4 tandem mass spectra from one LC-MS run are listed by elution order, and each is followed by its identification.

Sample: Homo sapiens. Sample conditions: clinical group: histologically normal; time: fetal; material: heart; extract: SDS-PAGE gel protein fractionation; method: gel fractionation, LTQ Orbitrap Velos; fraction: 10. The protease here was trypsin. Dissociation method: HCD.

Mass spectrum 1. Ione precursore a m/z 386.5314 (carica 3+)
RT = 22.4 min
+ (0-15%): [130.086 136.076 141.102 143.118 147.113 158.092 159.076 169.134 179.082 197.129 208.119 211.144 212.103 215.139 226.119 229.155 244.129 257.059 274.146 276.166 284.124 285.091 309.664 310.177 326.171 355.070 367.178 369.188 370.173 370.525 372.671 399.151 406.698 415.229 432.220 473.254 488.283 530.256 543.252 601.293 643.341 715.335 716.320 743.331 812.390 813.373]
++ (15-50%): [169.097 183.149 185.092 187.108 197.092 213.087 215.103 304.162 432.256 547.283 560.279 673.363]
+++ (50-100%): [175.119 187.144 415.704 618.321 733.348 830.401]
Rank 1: (ac)-ATLPDADKER
Estimated probability: 99%
Fragment annotation: y1 at 175.12, y2 at 304.16, y3 at 432.26, y4 at 547.28, y4++ at 274.15, y5 at 618.32, y5++ at 309.66, y6 at 733.35, y6++ at 367.18, y7 at 830.40, y7++ at 415.70, b2 at 215.10, y1-NH3 at 158.09, y3-NH3 at 415.23, y3-NH3++ at 208.12, y4-NH3 at 530.26, y5-NH3 at 601.29, y6-H2O at 715.34, y6-NH3 at 716.32, y7-H2O at 812.39, y7-NH3 at 813.37, y7-H2O++ at 406.70, b2-H2O at 197.09, b3-H2O at 310.18, a2 at 187.11, int(LP-CO) at 183.15, int(PD-CO) at 185.09, int(TL-CO) at 187.14, int(TL-H2O) at 197.13, int(LP) at 211.14, int(PD) at 213.09, int(TL) at 215.14, int(DK) at 244.13, int(PDA) at 284.12, int(LPD) at 326.17, int(PDAD) at 399.15

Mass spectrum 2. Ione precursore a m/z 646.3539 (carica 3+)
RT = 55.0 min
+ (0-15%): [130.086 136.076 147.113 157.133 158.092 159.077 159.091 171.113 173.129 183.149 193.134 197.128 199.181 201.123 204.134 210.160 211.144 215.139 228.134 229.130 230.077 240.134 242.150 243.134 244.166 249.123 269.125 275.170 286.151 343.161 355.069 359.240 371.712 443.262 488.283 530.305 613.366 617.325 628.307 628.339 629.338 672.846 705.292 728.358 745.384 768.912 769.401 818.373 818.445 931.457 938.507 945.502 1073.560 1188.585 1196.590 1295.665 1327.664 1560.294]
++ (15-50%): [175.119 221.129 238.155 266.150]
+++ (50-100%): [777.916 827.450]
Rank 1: (ac)-QLVPIRDQSLQEELAR
Estimated probability: 99%
Fragment annotation: y1 at 175.12, y3 at 359.24, y4 at 488.28, y5 at 617.33, y6 at 745.38, y8 at 945.50, y9 at 1073.56, y10 at 1188.59, y11++ at 672.85, y13++ at 777.92, y14++ at 827.45, y1-NH3 at 158.09, y2-NH3 at 229.13, y6-NH3 at 728.36, y11-NH3 at 1327.66, y13-H2O++ at 768.91, y13-NH3++ at 769.40, y14-H2O++ at 818.45, b2-H2O at 266.15, int(SL-CO) at 173.13, int(PI-CO) at 183.15, int(VP) at 197.13, int(SL) at 201.12, int(PI) at 211.14, int(EL-CO) at 215.14, int(LQ) at 242.15, int(EL) at 243.13

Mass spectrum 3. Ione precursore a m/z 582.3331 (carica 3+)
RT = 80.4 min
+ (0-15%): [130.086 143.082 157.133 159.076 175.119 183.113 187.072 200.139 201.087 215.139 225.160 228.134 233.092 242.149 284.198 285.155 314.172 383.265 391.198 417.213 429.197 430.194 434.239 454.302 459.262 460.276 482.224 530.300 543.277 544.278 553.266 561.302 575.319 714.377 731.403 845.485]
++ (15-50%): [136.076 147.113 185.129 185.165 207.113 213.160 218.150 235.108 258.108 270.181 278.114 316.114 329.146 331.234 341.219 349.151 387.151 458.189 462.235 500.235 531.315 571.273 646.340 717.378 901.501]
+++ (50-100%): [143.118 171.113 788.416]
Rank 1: GLVIAYNLLAADAELAK
Estimated probability: 99%
Fragment annotation: y1 at 147.11, y2 at 218.15, y3 at 331.23, y4 at 460.28, y5 at 531.32, y6 at 646.34, y7 at 717.38, y8 at 788.42, y9 at 901.50, b2 at 171.11, b3 at 270.18, b4 at 383.27, b5 at 454.30, b7 at 731.40, y1-NH3 at 130.09, y2-H2O at 200.14, b7-NH3 at 714.38, a2 at 143.12, int(AA) at 143.08, int(IA-CO) at 157.13, int(AD-CO) at 159.08, int(IA) at 185.13, int(LV-CO) at 185.17, int(AD) at 187.07, int(AE) at 201.09, int(AY-CO) at 207.11, int(LV) at 213.16, int(NL) at 228.13, int(AY) at 235.11, int(AAD) at 258.11, int(YN) at 278.11, int(VIA) at 284.20, int(AEL) at 314.17, int(DAE) at 316.11, int(AADA) at 329.15, int(NLL) at 341.22, int(AYN) at 349.15, int(ADAE) at 387.15, int(YNL) at 391.20, int(DAEL) at 429.20, int(IAYN) at 462.24, immonium Y at 136.08

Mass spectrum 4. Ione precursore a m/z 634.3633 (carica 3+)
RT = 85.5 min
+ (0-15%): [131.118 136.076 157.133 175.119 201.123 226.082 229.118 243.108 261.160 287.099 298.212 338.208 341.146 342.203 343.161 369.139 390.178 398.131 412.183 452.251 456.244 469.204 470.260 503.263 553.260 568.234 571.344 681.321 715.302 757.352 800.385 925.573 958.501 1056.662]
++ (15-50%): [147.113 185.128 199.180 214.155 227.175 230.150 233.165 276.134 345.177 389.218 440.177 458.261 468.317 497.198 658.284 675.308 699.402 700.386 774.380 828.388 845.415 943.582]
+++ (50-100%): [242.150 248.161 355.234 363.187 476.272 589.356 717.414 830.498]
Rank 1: IFQNN(deam)GVALLLQLLDTK
Estimated probability: 85%
Alternative assignments: IFQN(deam)NGVALLLQLLDTK - 10%
The peaks do not settle the modification site.
Fragment annotation (best match): y1 at 147.11, y2 at 248.16, y3 at 363.19, y4 at 476.27, y5 at 589.36, y6 at 717.41, y7 at 830.50, y8 at 943.58, y9 at 1056.66, b2 at 261.16, b3 at 389.22, b4 at 503.26, b6 at 675.31, b7 at 774.38, b8 at 845.42, b9 at 958.50, y2-H2O at 230.15, y3-H2O at 345.18, y4-H2O at 458.26, y5-H2O at 571.34, y6-H2O at 699.40, y6-NH3 at 700.39, y8-H2O at 925.57, b6-NH3 at 658.28, b7-NH3 at 757.35, b8-NH3 at 828.39, a2 at 233.17, int(AL-CO) at 157.13, int(AL) at 185.13, int(LL-CO) at 199.18, int(LD-CO) at 201.12, int(LQ-CO) at 214.16, int(LL) at 227.18, int(LD) at 229.12, int(LQ) at 242.15, int(QN) at 243.11, int(FQ) at 276.13, int(NN(deam)G) at 287.10, int(ALL) at 298.21, int(LLD) at 342.20, int(N(deam)GVA) at 343.16, int(LLQ) at 355.23, int(FQN) at 390.18, int(LLLQ) at 468.32, int(QLLD) at 470.26